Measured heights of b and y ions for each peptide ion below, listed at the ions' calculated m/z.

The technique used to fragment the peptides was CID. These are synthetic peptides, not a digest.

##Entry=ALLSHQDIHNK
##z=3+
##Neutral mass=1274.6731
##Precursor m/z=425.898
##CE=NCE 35
M/Z       intensity ion
147.113   4         y1
185.128   96        b2
199.611   3         y3++
256.153   47        y4++
261.156   10        y2
298.213   17        b3
313.666   1         y5++
325.685   1         b6++
377.696   3         y6++
383.198   8         b7++
385.245   3         b4
398.215   20        y3
446.225   50        y7++
489.741   203       y8++
508.270   6         b9++
511.299   11        y4
546.283   999       y9++
565.291   7         b10++
602.825   74        y10++
626.326   4         y5
650.362   1         b6
754.384   5         y6
765.389   23        b7
878.473   1         b8
END

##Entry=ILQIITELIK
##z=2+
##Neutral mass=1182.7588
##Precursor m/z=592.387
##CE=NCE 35
M/Z       intensity ion
227.175   222       b2
260.197   50        y2
355.234   486       b3
358.731   37        y6++
373.281   86        y3
415.273   1         y7++
468.318   284       b4
479.303   745       y8++
502.324   305       y4
535.845   159       y9++
581.402   256       b5
603.371   588       y5
682.450   178       b6
716.455   753       y6
811.492   51        b7
829.539   943       y7
924.576   119       b8
957.598   999       y8
1037.661  267       b9
1070.682  51        y9
END

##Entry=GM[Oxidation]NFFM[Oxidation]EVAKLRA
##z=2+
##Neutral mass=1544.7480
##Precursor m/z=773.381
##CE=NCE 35
M/Z       intensity ion
246.156   98        y2
319.107   29        b3
329.224   22        y6++
359.240   207       y3
466.175   88        b4
467.263   39        y8++
487.335   249       y4
558.372   370       y5
594.265   18        b10++
613.244   142       b5
614.331   101       y10++
650.807   35        b11++
657.441   196       y6
671.353   453       y11++
728.857   999       b12++
760.279   70        b6
786.483   95        y7
889.322   52        b7
933.519   195       y8
988.390   113       b8
1059.427  116       b9
1080.587  245       y9
1187.522  57        b10
1227.655  81        y10
1300.606  61        b11
1341.698  56        y11
END

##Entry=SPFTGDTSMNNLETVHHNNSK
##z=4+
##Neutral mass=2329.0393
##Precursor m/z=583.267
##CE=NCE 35
M/Z       intensity ion
185.092   19        b2
200.435   6         y5+++
234.145   4         y2
246.121   20        y6+++
279.144   2         y7+++
300.148   11        y5++
312.826   5         y8+++
332.160   37        b3
348.188   10        y3
368.678   27        y6++
393.535   39        y10+++
418.212   26        y7++
431.550   72        y11+++
433.208   45        b4
462.231   50        y4
468.736   76        y8++
469.564   347       y12+++
490.230   25        b5
513.244   368       y13+++
533.257   999       y9++
542.255   148       y14+++
575.937   78        y15+++
589.799   94        y10++
599.290   39        y5
605.257   81        b6
614.280   11        y16+++
623.613   17        b17+++
633.287   277       y17+++
646.821   359       y11++
661.627   114       b18+++
666.969   67        y18+++
699.641   17        b19+++
703.842   857       y12++
706.304   115       b7
715.992   219       y19+++
736.349   39        y6
748.343   13        y20+++
769.362   437       y13++
793.336   322       b8
812.878   103       y14++
835.417   8         y7
863.402   12        y15++
866.386   5         b16++
924.377   93        b9
934.915   3         b17++
936.465   11        y8
949.427   8         y17++
1038.420  33        b10
1065.507  2         y9
1122.011  2         y20++
1152.463  33        b11
END